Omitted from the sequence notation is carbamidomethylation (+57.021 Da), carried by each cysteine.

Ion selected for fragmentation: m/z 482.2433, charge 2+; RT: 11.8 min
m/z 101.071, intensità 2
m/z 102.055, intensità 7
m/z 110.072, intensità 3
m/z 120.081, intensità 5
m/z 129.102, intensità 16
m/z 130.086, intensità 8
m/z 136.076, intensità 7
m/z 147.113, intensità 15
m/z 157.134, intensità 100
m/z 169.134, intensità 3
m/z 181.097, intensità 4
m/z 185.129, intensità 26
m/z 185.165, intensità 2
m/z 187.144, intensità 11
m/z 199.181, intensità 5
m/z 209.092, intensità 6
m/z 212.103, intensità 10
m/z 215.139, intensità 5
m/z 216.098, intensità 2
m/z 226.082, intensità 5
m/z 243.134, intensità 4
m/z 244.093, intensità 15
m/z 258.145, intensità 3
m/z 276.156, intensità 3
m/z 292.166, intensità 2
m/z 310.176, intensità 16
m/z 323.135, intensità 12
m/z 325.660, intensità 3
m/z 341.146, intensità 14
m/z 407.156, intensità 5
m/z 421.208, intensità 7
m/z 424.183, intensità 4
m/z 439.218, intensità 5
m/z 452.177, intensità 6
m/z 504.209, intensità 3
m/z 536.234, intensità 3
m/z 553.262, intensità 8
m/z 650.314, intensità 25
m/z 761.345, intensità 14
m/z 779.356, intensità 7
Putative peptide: AIEPNEYK, 0.99
PTMs: none; Intensity explained: 86%; Protein match: Gamma-glutamylcyclotransferase (Ggct, Q9D7X8); Position in protein: 162-169; Protein's organism: Mus musculus
Ion assignments: 147.113 (y1), 310.176 (y2), 439.218 (y3), 553.262 (y4), 650.314 (y5), 325.660 (y5(2+)), 779.356 (y6), 185.129 (b2), 129.102 (y1-H2O), 130.086 (y1-NH3), 292.166 (y2-H2O), 421.208 (y3-H2O), 536.234 (y4-NH3), 761.345 (y6-H2O), 157.134 (a2), 212.103 (internal PN), 215.139 (internal IE-CO), 216.098 (internal NE-CO), 226.082 (internal NE-H2O), 243.134 (internal IE), 244.093 (internal NE), 323.135 (internal EPN-H2O), 341.146 (internal EPN), 407.156 (internal NEY), 504.209 (internal PNEY), 102.055 (Imm-E), 136.076 (Imm-Y)

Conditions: The biological source of the sample is Mus musculus. Recorded for this sample: fraction: SAX fraction pH 3. Digestion was done with trypsin. For these spectra the fragmentation method was HCD.